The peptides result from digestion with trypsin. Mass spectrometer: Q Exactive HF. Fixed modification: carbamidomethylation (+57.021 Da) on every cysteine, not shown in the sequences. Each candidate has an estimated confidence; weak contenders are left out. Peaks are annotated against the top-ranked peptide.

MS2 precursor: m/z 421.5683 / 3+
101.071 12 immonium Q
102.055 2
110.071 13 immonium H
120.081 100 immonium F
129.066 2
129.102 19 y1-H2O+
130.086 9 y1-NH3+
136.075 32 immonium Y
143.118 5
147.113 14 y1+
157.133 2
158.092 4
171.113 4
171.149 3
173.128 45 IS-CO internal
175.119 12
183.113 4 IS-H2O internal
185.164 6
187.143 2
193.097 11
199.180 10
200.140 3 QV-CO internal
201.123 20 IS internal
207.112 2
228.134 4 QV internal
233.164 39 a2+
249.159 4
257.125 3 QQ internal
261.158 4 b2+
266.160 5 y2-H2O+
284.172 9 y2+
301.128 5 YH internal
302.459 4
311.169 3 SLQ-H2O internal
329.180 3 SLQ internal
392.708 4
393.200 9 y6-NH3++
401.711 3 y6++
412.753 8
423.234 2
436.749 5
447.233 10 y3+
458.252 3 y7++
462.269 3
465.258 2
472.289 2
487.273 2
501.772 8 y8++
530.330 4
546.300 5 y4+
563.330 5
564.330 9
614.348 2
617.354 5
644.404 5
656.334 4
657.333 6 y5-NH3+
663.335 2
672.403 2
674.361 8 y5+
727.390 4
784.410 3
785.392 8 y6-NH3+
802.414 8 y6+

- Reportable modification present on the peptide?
  No modifications to list.

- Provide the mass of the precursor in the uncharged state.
  1261.683 Da, found by subtracting 1.00728 from the m/z and multiplying the difference by 3.

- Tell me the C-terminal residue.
  It is lysine (K).

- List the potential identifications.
  FISLQQVYHK 99%